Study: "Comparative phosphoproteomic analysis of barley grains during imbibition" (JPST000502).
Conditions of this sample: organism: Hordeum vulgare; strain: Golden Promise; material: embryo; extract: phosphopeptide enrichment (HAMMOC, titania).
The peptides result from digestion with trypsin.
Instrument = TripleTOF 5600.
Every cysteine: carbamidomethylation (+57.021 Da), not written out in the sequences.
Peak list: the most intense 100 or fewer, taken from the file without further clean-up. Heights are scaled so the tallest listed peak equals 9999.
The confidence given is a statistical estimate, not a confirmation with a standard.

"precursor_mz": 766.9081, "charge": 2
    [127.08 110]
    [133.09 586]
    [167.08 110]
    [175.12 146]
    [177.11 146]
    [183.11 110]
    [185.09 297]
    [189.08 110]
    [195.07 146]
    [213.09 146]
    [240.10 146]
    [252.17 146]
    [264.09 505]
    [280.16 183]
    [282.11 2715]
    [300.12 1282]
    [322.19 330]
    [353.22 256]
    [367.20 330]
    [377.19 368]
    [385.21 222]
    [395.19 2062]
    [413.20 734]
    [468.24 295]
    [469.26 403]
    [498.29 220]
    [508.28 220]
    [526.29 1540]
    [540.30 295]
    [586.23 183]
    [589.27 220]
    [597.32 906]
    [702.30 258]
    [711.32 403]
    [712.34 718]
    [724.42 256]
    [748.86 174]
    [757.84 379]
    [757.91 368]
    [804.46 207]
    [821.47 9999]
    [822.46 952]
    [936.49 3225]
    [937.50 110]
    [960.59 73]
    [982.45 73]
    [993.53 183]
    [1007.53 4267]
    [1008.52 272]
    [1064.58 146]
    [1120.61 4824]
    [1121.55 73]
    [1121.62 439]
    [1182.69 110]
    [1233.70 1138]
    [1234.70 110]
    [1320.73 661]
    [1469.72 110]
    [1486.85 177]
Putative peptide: DPSILADPALAFFR
ID confidence: 0.99
Elemental formula: C72H109N17O20
Explained intensity: 87%
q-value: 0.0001
Precursor neutral mass: 1531.802 Da
Identified fragments: 175.12 is y1, 322.19 is y2, 469.26 is y3, 540.30 is y4, 724.42 is y6, 821.47 is y7, 936.49 is y8, 1007.53 is y9, 1120.61 is y10, 1233.70 is y11, 1320.73 is y12, 213.09 is b2, 300.12 is b3, 413.20 is b4, 526.29 is b5, 597.32 is b6, 712.34 is b7, 993.53 is b10, 1064.58 is b11, 804.46 is y7-NH3, 282.11 is b3-H2O, 395.19 is b4-H2O, 508.28 is b5-H2O, 185.09 is a2, 385.21 is a4, 498.29 is a5, 757.91 is p-H2O(2+), 822.46 is y7 M+1, 937.50 is y8 M+1, 1121.62 is y10 M+1, 1234.70 is y11 M+1